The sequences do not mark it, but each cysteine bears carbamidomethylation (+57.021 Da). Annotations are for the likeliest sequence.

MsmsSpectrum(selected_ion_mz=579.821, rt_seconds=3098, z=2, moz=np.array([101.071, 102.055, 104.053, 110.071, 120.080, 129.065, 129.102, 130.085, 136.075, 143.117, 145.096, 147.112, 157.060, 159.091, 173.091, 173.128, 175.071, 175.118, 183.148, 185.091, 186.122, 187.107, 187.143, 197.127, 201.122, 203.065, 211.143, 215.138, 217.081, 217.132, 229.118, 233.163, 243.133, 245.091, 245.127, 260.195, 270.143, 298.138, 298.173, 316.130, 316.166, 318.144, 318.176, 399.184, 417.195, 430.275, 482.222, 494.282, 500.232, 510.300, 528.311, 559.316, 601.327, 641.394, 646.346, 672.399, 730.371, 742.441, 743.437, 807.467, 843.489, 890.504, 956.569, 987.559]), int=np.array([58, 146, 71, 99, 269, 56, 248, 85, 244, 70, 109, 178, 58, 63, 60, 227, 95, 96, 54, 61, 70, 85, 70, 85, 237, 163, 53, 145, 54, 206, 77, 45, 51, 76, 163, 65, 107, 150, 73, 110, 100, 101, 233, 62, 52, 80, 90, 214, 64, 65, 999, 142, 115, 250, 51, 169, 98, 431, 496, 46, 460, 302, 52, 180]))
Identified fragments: y6 = 528.311; y9 = 843.489; y8 = 742.441; y7 = 641.394; y1-H2O = 129.102; y4 = 318.176; y1 = 147.112; b2 = 203.065; b3-H2O = 298.138; a2 = 175.071; y1-NH3 = 130.085; y2-NH3 = 187.107; y2-H2O = 186.122; b5-H2O = 500.232; b4-H2O = 399.184; y10 = 956.569; b4 = 417.195
Putative peptide: N(+0.98)SLTTLPLGGGK
Confidence in the match: 0.98
Mods: deamidation on N1
Intensity explained: 40%
Protein: Glutamate dehydrogenase (LOC116301251, A0A6P8IH17)
Residues: 158-169
Precursor neutral mass: 1157.627 Da
Residues whose order the peaks leave open: N1-S2, P7-L8

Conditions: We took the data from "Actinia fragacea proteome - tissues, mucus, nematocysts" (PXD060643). The sample was prepared from Actinia fragacea. Recorded for this sample: extract: SDT buffer protein extract, trypsin digest. Cleavage enzyme: trypsin. Acquired on Q Exactive HF with HCD.